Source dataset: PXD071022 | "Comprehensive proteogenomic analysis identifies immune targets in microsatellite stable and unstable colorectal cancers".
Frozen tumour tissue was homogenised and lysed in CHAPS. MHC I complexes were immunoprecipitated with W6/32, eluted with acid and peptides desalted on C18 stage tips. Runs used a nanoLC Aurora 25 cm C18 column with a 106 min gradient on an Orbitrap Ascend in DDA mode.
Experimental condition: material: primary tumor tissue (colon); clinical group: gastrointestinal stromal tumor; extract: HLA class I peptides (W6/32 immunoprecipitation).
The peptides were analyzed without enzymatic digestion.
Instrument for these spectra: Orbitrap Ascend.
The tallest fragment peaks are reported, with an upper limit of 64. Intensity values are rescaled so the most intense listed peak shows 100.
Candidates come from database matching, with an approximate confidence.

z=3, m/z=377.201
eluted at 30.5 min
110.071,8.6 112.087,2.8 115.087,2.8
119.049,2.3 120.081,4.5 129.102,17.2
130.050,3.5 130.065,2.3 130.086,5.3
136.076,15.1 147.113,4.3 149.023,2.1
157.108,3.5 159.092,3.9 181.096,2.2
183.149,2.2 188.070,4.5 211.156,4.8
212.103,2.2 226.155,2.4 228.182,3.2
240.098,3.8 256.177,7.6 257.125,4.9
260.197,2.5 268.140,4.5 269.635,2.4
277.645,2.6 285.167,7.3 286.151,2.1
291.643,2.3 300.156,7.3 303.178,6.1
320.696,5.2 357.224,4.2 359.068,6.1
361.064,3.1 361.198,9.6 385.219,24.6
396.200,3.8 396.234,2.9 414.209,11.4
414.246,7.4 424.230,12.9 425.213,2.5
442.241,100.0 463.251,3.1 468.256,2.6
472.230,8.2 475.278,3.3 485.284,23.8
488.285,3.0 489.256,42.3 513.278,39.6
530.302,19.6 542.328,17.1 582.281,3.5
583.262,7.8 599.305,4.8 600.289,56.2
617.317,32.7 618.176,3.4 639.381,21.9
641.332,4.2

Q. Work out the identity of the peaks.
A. 442.241 -> b4, 600.289 -> y4-NH3, 489.256 -> y3, 513.278 -> b5, 617.317 -> y4, 385.219 -> b3, 485.284 -> a5, 424.230 -> b4-H2O, 361.198 -> y2, 472.230 -> y3-NH3, 256.177 -> b2, 414.246 -> a4, 285.167 -> QR internal, 257.125 -> QQ internal, 599.305 -> y4-H2O, 120.081 -> b2-NH3++, 357.224 -> a3, 641.332 -> b6, 159.092 -> immonium W, 228.182 -> a2, 463.251 -> b8++, 112.087 -> immonium R-NH3, 425.213 -> b4-NH3

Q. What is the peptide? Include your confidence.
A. RVEGAQQRW
Estimated confidence: 99%